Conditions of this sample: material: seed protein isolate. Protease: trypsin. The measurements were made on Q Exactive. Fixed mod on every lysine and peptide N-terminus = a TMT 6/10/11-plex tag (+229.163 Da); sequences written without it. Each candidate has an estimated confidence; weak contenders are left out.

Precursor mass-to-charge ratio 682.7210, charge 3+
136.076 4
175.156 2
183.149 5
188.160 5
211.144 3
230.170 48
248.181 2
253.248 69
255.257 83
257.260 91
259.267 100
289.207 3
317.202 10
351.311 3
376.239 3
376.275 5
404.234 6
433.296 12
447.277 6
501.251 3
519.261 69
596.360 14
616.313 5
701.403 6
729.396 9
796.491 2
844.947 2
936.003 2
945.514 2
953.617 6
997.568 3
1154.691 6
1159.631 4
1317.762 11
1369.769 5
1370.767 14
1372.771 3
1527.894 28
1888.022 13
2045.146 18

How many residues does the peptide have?
Number of residues: 12.

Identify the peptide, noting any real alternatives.
SSDPIYSNKYGK
Confidence in the match: high, 99%

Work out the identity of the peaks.
b3	519.261
tag ion	230.170
y9	1527.894
y3	596.360
y2	433.296
y7	1317.762
b1	317.202
b5	729.396
b2	404.234
a5	701.403
y4	953.617
y6	1154.691
b4	616.313
y1	376.275
Imm-Y	136.076
a1	289.207
b3-H2O	501.251
a2	376.239